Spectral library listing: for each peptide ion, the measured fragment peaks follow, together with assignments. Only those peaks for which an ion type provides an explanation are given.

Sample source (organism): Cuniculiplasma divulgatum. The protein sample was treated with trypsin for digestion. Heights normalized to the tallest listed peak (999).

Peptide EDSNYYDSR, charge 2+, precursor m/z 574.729
```
  262.148|527 [y2]
  377.173|454 [y3]
  428.135|135 [b4-H2O]
  540.243|999 [y4]
  591.210|187 [b5-H2O]
  703.305|409 [y5]
  904.385|517 [y7]
```
Reliability: 99%

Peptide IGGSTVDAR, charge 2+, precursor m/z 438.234
```
  158.089|26 [y1-NH3]
  171.110|50 [b2]
  175.117|62 [y1]
  201.121|34 [internal TV]
  246.154|202 [y2]
  297.152|14 [b4-H2O]
  344.156|15 [y3-NH3]
  460.250|44 [y4]
  561.302|71 [y5]
  648.331|53 [y6]
  705.355|254 [y7]
  745.360|17 [y8-NH3]
  762.378|999 [y8]
  875.457|401 [precursor]
```
Reliability: 99%